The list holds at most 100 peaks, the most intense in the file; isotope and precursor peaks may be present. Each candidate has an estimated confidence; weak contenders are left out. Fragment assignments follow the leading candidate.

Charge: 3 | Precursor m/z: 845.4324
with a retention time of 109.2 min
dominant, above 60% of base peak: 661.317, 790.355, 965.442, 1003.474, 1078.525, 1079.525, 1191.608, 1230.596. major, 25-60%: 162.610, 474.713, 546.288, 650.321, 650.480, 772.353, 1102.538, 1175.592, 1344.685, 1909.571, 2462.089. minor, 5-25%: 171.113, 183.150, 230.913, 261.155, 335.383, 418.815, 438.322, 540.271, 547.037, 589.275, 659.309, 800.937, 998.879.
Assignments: {"171.113": "int(IG)", "261.155": "y2", "474.713": "b9-17^2+", "546.288": "y5", "650.321": "b6", "661.317": "y6", "772.353": "y7-18", "790.355": "y7", "965.442": "b9", "1003.474": "y9", "1078.525": "b10", "1079.525": "b21-17^2+", "1102.538": "y10", "1191.608": "b11", "1230.596": "y12", "1344.685": "b13-17"}
Interpretation: GHLDNISNNLLIGAVNVEN[Deamidated]DAVNK (0.90)
Precursor error: -0.7 ppm; Cleavages seen: 11 of 23; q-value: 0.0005

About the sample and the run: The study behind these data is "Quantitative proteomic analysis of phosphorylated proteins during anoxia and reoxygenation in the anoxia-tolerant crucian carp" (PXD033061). Sample organism: Carassius carassius. Recorded for this sample: material: brain; extract: phosphopeptides (TiO2 enrichment). Proteolytic enzyme: trypsin. The spectra were recorded on Q Exactive.